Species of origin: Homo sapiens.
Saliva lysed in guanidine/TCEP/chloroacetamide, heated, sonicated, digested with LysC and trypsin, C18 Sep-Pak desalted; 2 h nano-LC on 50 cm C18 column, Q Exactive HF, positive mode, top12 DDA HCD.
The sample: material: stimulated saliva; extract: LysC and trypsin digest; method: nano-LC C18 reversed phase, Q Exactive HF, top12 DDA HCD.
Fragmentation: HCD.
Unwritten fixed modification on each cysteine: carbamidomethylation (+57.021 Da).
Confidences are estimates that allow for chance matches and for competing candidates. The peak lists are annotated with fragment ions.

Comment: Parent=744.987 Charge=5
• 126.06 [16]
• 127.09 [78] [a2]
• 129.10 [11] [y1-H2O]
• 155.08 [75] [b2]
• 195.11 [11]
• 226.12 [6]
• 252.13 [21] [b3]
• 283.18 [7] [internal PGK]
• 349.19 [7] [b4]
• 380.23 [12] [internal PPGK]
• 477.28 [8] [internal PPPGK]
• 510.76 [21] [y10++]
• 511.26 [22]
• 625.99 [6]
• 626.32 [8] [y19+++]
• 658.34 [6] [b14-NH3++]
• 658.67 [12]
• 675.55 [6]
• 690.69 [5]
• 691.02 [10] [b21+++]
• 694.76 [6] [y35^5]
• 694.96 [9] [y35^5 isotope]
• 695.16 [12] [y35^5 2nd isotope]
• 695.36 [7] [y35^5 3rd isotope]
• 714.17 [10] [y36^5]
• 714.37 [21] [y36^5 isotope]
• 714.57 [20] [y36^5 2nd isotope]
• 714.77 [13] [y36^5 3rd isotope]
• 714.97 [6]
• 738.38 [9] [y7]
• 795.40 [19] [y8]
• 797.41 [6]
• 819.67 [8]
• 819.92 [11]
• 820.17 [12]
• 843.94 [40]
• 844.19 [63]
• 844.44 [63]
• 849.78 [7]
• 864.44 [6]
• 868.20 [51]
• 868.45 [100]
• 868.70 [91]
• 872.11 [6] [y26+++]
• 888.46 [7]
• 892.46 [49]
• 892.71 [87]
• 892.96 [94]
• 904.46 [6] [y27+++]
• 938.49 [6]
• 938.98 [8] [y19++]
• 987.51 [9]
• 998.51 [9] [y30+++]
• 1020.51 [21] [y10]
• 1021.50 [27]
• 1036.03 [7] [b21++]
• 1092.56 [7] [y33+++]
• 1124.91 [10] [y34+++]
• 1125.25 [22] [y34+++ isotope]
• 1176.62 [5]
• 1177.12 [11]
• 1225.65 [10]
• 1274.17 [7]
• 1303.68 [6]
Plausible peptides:
1. GPPPPPGKPQGPPQQGGNRPQ[Deamidated]GPPPPGKPQGPPPQGDK [0.20]
2. GPPPPPGKPQGPPQQGGN[Deamidated]RPQGPPPPGKPQGPPPQGDK [0.15]
3. GPPPPPGKPQGPPQQ[Deamidated]GGNRPQGPPPPGKPQGPPPQGDK [0.15]
4. GPPPPPGKPQGPPQ[Deamidated]QGGNRPQGPPPPGKPQGPPPQGDK [0.15]
5. other [0.35]
Too few site-determining ions to place the modification firmly.
Precursor neutral mass: 3719.899 Da